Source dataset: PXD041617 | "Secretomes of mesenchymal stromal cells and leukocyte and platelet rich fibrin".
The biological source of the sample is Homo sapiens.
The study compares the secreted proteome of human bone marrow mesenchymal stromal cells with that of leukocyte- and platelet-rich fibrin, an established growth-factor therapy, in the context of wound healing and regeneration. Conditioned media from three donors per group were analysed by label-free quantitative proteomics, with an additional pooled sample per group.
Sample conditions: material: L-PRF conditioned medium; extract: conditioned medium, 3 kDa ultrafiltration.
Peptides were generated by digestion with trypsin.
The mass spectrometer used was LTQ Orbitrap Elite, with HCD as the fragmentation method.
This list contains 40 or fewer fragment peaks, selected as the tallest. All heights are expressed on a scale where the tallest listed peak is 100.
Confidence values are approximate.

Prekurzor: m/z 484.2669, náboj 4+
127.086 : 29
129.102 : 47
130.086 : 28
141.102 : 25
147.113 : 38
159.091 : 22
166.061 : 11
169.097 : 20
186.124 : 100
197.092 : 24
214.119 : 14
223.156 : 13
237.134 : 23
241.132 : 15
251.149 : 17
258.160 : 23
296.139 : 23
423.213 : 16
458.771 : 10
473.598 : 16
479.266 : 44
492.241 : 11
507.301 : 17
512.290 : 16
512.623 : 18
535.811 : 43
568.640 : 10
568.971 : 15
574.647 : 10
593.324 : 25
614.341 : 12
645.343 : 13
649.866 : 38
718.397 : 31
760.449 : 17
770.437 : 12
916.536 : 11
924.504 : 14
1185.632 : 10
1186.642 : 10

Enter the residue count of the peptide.
17 residues.

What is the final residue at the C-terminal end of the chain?
K, lysine.

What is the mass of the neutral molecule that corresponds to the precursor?
With 1.00728 as the proton mass, (m/z − 1.00728) × 4 = 1933.038 Da.

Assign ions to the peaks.
129.102 -> y1-H2O, 130.086 -> y1-NH3, 147.113 -> y1, 159.091 -> immonium W, 186.124 -> a2, 197.092 -> b2-NH3, 214.119 -> b2, 223.156 -> int. HL-CO, 237.134 -> int. VH, 251.149 -> int. HL, 423.213 -> int. WVH, 458.771 -> y8++, 479.266 -> y13+++, 507.301 -> y9++, 512.290 -> y14+++, 512.623 -> y14+++ M+1, 535.811 -> y10++, 593.324 -> y11++, 649.866 -> y12++, 718.397 -> y13++, 760.449 -> y6, 916.536 -> y8, 1185.632 -> y11, 1186.642 -> y11 M+1

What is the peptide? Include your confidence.
NVWVHLDGPGVTRPMKK (0.99)

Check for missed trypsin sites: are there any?
Yes, 1: after K16.

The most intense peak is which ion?
For m/z 186.124, the assignment is a2: the first 2 residues (NV), charge 1+, minus CO.